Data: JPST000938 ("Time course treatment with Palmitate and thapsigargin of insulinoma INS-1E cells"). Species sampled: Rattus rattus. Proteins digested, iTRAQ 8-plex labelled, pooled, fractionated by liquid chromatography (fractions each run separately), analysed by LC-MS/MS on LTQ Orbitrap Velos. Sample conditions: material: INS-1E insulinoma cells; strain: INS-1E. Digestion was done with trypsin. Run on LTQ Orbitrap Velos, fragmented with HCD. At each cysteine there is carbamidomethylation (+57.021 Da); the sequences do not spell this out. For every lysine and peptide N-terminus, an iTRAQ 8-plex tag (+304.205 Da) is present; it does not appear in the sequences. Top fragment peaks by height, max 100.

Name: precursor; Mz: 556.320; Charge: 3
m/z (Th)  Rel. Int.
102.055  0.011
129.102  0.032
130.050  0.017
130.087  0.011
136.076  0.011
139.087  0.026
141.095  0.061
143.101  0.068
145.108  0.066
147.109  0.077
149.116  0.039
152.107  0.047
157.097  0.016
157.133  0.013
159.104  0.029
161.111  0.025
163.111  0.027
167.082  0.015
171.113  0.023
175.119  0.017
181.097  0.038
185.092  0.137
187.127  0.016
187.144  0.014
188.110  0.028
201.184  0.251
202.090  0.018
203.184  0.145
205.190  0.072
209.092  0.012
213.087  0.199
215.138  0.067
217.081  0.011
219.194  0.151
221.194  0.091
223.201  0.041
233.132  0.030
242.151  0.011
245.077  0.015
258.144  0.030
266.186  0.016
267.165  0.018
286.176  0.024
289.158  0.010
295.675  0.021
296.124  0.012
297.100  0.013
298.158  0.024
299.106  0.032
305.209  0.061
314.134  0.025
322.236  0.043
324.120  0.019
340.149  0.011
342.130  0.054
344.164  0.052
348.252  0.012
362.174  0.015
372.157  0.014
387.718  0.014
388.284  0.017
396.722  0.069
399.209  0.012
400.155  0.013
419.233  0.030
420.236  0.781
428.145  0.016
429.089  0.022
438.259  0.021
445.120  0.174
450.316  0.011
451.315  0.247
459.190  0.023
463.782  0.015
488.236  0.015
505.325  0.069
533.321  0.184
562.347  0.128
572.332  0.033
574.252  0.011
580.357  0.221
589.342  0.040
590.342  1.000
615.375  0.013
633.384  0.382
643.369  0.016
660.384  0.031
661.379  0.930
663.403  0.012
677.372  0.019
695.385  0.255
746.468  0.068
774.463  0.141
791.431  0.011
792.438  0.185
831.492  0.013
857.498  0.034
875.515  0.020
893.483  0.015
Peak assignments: y_1 at 451.32, y_2 at 580.36, y_3 at 695.39, y_4 at 792.44, y_4^2 at 396.72, y_5 at 893.48, b_1 at 420.24, b_2 at 533.32, b_3 at 590.34, b_4 at 661.38, b_5 at 774.46, b_6 at 875.52, y_3-H2O at 677.37, y_4-H2O^2 at 387.72, b_3-H2O at 572.33, b_4-H2O at 643.37, b_6-H2O at 857.50, a_2 at 505.33, a_3 at 562.35, a_4 at 633.38, a_5 at 746.47, LG internal at 171.11, PD-CO internal at 185.09, LT-CO internal at 187.14, PD internal at 213.09, LT internal at 215.14, DE-CO internal at 217.08, LGA internal at 242.15, DE internal at 245.08, ALT internal at 286.18, TPD-H2O internal at 296.12, TPD internal at 314.13, PDE-H2O internal at 324.12, PDE internal at 342.13, imm(E) at 102.06, tag ion at 305.21
Putative IDs: {"DLGALTPDEK": "confident, 99%"}
Mods: only the fixed ones
Elemental formula: C59[13C]14H123N17[15N]2O24
Monoisotopic mass: 1665.9399 Da
Matched intensity: 71%
Protein match: RNA helicase (Dhx57, A0A0G2JZH9)
Observed mass: 1665.938 Da
Order not fixed by the main ion series: none